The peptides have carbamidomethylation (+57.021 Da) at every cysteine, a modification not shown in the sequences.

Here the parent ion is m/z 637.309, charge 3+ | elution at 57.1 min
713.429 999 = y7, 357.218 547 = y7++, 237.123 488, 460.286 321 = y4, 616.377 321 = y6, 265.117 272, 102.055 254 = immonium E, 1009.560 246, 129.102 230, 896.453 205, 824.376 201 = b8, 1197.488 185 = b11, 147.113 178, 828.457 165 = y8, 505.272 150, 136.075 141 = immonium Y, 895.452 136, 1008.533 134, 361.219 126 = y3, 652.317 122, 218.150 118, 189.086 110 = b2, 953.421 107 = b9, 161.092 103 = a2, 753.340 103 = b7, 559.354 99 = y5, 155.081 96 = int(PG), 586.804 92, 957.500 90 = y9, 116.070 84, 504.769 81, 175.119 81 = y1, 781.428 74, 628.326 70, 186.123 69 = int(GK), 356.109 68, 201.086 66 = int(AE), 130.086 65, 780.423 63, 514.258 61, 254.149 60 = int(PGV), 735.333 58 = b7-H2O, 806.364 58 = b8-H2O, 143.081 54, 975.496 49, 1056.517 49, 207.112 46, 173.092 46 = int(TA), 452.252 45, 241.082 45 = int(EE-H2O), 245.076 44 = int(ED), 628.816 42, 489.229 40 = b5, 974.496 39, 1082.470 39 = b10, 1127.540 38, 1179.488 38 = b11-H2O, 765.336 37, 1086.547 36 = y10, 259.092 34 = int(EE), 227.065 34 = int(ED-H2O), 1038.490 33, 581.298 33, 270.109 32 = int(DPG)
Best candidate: STGKDYTAEEDPGVVSVR
Match probability: 0.99
Next best: n/a
Calculated monoisotopic mass: 1908.9065 Da
Matched intensity: 58%
Bonds covered: 12 of 17
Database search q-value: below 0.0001
Order not shown by the fragments: S1-T2, G3-D5, Y6-T7, S16-V17
Looks chimeric with: TYLDKAEAYAK, 2+, precursor 636.83. Ions: y1 147.113, y2 218.150, b2 265.117, y4 452.252, y7 780.423, y8 895.452, y9 1008.533

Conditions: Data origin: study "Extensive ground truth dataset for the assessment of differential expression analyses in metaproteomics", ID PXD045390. enzyme=trypsin. Measured on Orbitrap Exploris 480 (HCD).